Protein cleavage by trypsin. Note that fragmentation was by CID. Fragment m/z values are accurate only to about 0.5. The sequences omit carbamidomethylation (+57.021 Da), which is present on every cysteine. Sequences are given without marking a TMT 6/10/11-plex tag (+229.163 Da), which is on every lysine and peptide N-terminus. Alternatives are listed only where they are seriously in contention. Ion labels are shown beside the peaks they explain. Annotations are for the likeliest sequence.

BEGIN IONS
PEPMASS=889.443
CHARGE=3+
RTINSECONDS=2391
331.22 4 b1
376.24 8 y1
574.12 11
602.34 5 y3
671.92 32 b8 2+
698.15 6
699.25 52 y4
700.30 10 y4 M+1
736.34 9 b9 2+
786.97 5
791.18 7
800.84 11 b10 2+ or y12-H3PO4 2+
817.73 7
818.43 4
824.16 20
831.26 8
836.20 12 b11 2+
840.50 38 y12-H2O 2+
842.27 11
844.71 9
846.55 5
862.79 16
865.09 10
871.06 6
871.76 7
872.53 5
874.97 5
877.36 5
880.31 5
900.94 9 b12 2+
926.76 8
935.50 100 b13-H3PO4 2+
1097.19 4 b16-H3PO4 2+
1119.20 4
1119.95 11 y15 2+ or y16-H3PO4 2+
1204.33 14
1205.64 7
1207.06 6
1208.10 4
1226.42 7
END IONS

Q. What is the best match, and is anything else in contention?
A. TPSPKEEDEEAES(ph)PPEK (prob. 99%)